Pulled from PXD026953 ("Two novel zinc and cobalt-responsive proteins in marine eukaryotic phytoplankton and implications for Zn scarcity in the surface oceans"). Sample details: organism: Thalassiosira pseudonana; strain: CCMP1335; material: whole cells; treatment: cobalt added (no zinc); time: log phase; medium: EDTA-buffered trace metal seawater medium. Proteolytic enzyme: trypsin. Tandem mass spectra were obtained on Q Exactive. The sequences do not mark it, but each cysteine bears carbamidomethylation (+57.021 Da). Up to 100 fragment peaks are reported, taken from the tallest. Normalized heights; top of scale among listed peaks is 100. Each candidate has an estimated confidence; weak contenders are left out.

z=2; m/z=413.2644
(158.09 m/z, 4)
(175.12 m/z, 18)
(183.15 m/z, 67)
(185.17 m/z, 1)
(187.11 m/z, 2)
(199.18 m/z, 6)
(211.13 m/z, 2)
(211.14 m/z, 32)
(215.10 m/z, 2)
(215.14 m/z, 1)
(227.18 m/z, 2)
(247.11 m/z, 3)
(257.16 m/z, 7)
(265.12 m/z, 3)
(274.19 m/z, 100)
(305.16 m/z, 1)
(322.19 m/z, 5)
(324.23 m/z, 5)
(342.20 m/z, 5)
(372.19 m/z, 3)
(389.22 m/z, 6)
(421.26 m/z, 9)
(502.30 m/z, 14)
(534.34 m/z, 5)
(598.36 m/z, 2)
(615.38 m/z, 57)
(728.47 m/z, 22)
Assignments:
| m/z | ion |
|---|---|
| 175.12 | y1 |
| 274.19 | y2 |
| 389.22 | y3 |
| 502.30 | y4 |
| 615.38 | y5 |
| 728.47 | y6 |
| 211.14 | b2 |
| 324.23 | b3 |
| 158.09 | y1-NH3 |
| 257.16 | y2-NH3 |
| 372.19 | y3-NH3 |
| 598.36 | y5-NH3 |
| 183.15 | a2 |
| 187.11 | internal-DV-CO |
| 199.18 | internal-II-CO |
| 215.10 | internal-DV |
| 227.18 | internal-II |
| 342.20 | internal-IID |
Peptide: PIIIDVR (prob. 0.65); else PIILDVR (prob. 0.35)
The sequence fits with Ile and with Leu.
Precursor neutral mass: 824.514 Da